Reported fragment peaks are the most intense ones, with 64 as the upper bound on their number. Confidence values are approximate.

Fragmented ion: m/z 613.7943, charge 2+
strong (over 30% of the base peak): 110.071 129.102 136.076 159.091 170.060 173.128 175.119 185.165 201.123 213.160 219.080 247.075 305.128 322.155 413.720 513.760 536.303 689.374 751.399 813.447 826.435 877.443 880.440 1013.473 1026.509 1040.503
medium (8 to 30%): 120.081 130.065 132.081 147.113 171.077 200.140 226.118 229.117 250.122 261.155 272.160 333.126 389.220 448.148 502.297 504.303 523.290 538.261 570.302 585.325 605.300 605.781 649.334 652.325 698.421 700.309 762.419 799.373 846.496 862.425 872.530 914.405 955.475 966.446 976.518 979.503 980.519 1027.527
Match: WYDLM[Oxidation]IQNK, probable
Modifications: oxidation on M5
Calculated mass: 1225.5801 Da
Precursor mass error: -5.0 ppm
Matched intensity: 28%
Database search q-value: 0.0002
Species: Rattus norvegicus
Measured neutral mass: 1225.574 Da
Stretches of unproven order: I6-Q7
Labelled peaks: 159.091 [imm W] | 877.443 [y(7)] | 322.155 [a(2)] | 1040.503 [y(8)] | 129.102 [y(1)-H2O] | 136.076 [imm Y] | 813.447 [y(7)-CH4SO] | 147.113 [y(1)] | 502.297 [y(4)] | 649.334 [y(5)] | 762.419 [y(6)] | 261.155 [y(2)] | 966.446 [b(7)] | 698.421 [y(6)-CH4SO]

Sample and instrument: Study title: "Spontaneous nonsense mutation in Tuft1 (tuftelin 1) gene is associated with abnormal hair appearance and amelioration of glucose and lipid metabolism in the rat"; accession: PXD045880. Origin (species): Rattus norvegicus. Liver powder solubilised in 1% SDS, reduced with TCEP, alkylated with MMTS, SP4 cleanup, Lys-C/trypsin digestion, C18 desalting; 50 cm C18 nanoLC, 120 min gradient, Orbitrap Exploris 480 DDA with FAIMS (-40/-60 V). Recorded for this sample: strain: BXH6 recombinant inbred; material: liver; genotype: wild type. Cleaved with trypsin. Note that the data were acquired on Orbitrap Exploris 480 with HCD fragmentation.